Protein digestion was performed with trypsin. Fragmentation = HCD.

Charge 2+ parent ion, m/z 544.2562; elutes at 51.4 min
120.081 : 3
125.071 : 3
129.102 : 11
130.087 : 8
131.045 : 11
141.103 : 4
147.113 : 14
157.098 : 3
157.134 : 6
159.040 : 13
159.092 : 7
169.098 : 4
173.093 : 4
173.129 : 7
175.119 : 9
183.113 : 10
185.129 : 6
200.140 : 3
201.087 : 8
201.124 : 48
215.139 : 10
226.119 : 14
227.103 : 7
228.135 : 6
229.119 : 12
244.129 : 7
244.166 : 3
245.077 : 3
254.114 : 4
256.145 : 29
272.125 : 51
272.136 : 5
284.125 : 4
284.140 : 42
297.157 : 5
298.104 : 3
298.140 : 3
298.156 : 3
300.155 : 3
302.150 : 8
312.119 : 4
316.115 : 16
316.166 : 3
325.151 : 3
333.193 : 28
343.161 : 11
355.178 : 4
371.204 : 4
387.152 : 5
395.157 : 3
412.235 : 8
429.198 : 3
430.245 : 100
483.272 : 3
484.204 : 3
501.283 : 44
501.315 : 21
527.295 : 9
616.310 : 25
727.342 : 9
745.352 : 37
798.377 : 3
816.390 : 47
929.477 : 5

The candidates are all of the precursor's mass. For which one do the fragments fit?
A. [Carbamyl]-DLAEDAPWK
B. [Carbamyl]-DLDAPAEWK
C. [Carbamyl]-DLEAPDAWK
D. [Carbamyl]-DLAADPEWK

Option: A; peptide: [Carbamyl]-DLAEDAPWK. The b and y ions that match come to 11 for A, 7 for B, 7 for C and 8 for D.

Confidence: 99%
Ion assignments: 129.102: y1-H2O; 130.087: y1-NH3; 131.045: a1; 141.103: internal AP-CO; 147.113: y1; 157.134: internal LA-CO; 159.040: b1; 159.092: imm W; 169.098: internal AP; 173.093: internal AE-CO; 185.129: internal LA; 201.087: internal AE; 244.129: a2; 245.077: internal ED; 254.114: b2-H2O; 256.145: internal PW-CO; 272.125: b2; 284.125: internal DAP; 284.140: internal PW; 298.104: internal AED-H2O; 316.115: internal AED; 316.166: y2-NH3; 325.151: b3-H2O; 333.193: y2; 343.161: b3; 355.178: internal APW; 387.152: internal AEDA; 412.235: y3-H2O; 429.198: internal LAED; 430.245: y3; 483.272: y4-H2O; 501.283: y4; 616.310: y5; 727.342: y6-H2O; 745.352: y6; 798.377: y7-H2O; 816.390: y7; 929.477: y8